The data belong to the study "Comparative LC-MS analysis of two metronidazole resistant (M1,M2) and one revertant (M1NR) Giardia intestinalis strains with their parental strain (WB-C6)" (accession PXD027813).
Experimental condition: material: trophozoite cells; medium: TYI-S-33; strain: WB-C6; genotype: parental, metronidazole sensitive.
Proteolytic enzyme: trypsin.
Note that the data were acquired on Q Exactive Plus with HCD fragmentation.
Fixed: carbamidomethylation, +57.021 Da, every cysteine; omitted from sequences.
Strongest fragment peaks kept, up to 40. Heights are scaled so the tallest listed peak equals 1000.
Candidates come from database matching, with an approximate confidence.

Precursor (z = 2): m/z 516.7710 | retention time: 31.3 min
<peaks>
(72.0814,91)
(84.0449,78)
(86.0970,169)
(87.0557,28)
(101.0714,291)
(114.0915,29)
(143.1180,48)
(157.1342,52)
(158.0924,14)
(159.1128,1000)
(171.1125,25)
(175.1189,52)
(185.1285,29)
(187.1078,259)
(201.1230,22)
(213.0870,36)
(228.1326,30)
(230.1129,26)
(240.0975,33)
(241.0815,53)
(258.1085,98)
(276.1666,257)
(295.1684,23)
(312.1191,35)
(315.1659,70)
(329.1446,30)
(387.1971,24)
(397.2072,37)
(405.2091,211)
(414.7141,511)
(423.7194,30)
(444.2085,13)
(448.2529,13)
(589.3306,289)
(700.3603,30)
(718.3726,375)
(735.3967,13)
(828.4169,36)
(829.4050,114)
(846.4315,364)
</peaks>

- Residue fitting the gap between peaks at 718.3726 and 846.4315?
  The step is 128.0589; glutamine (Q) has residue mass 128.0586 and matches it.

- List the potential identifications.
  1. SVQEAIETR	0.99

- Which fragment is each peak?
  72.0814: immonium V, 84.0449: immonium E-H2O, 86.0970: immonium L/I, 101.0714: immonium Q, 157.1342: int. AI-CO, 158.0924: y1-NH3, 159.1128: a2, 175.1189: y1, 185.1285: int. AI, 187.1078: b2, 228.1326: int. VQ, 230.1129: int. QE-CO, 240.0975: int. QE-H2O, 258.1085: int. QE, 276.1666: y2, 295.1684: y5^2, 315.1659: b3, 329.1446: int. QEA, 387.1971: y3-H2O, 405.2091: y3, 414.7141: y7-H2O^2, 423.7194: y7^2, 444.2085: b4, 589.3306: y5, 700.3603: y6-H2O, 718.3726: y6, 828.4169: y7-H2O, 829.4050: y7-NH3, 846.4315: y7

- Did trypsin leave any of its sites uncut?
  No, none.